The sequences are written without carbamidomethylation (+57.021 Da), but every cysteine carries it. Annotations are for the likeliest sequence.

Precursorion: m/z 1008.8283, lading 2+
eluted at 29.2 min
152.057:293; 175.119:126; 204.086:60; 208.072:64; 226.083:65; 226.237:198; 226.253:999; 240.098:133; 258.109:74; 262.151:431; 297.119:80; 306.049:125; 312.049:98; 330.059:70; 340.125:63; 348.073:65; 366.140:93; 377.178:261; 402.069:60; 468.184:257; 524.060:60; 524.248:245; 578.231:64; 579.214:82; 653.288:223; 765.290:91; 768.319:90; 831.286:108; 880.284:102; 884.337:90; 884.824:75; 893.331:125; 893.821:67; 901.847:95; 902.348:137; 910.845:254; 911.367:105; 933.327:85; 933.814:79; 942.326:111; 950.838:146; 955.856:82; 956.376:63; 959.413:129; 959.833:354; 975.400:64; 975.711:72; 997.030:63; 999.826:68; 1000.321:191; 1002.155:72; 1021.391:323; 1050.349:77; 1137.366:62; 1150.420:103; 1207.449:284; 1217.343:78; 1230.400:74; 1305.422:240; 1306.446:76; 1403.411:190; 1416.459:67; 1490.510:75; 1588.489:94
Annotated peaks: {"y1 +R": 175.119, "y2 +S": 262.151, "y3 +D": 377.178, "y4 +F": 524.248, "y5 +E": 653.288, "y6 +D": 768.319, "y8 +S(ph)D": 1050.349, "y9 +S(ph)": 1217.343, "y11 +GE": 1403.411, "y13 +GQ": 1588.489, "y15++ +GN": 880.284, "b2 +EQ": 258.109, "y11-H3PO4": 1305.422, "y13-H3PO4": 1490.510, "y15-H3PO4++": 831.286, "b2-H2O": 240.098, "b3-H2O": 297.119, "b5-H2O": 468.184, "precursor-H3PO4++": 959.833, "precursor-H2O++": 999.826, "precursor-NH3++": 1000.321}
Hits:
1. EQGNGQGES(ph)S(ph)DDEFDSR: confident
Modifications: phosphorylation on S9 and phosphorylation on S10
Formula: C71H107N23O42P2
Calculated mass: 2015.6419 Da
Explained intensity: 39%
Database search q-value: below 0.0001
Measured neutral mass: 2015.642 Da
Order not shown by the fragments: E1-Q2, G3-N4, G5-Q6, G7-E8, S10-D11

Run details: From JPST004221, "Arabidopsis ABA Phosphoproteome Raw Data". The biological material was derived from Arabidopsis thaliana. Sample conditions: strain: Col-0; genotype: wild type; material: shoot; treatment: abscisic acid (ABA); dose: 50 µM; time: 90 min; extract: phosphopeptide enrichment (HAMMOC). The digestion used trypsin. Mass spectrometer Q Exactive, fragmentation HCD.